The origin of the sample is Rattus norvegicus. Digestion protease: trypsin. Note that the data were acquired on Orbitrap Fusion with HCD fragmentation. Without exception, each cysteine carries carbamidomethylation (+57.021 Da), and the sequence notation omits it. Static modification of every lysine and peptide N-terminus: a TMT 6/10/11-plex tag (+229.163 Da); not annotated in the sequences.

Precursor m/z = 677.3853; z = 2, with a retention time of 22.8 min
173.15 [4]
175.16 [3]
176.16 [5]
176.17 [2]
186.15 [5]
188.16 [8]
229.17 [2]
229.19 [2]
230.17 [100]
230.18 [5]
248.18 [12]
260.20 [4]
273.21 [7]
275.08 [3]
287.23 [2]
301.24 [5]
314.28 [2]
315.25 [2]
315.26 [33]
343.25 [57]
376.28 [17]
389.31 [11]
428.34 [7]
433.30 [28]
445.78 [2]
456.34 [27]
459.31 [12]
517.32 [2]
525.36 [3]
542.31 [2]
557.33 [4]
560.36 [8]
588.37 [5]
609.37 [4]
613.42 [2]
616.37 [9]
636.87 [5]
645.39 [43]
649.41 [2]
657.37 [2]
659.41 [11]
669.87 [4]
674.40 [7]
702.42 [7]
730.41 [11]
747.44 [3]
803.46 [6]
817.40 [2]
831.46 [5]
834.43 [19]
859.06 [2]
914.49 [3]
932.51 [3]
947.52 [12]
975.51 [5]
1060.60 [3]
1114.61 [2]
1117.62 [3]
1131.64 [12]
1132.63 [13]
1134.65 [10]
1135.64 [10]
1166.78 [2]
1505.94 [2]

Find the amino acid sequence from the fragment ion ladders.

Neutral mass 1352.756 Da (precursor m/z 677.3853, 2+).

From the N-terminus, the b series, with one proton (1.007) as its origin:
b1 343.25: +342.24 = L/I with the terminal +229.16
b2 456.34: +113.09 = L/I
b3 616.37: +160.03 = C(+57.02)
b4 730.41: +114.04 = N
b5 831.46: +101.05 = T
Final b -> MH+ less water: 504.29 = maybe K(+229.16) + M(+15.99); order not shown

These steps get as far as LLCNT<gap 504.29>, leaving the gaps open. Mass does not tell L from I, so L stands for either.

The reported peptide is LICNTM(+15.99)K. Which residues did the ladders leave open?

504.29 = M(+15.99)K(+229.16) (calculated 504.293)
Its calculated mass is 1352.756 Da, and the precursor gives 1352.756.

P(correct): 0.98
Fragment matches: 230.17 = cleaved tag, 315.26 = a1+, 343.25 = b1+, 376.28 = y1+, 428.34 = a2+, 456.34 = b2+, 459.31 = y2-CH4SO+, 560.36 = y3-CH4SO+, 588.37 = a3+, 616.37 = b3+, 645.39 = precursor-CH4SO++, 674.40 = y4-CH4SO+, 702.42 = a4+, 730.41 = b4+, 803.46 = a5+, 831.46 = b5+, 834.43 = y5-CH4SO+, 914.49 = b6-CH4SO+, 947.52 = y6-CH4SO+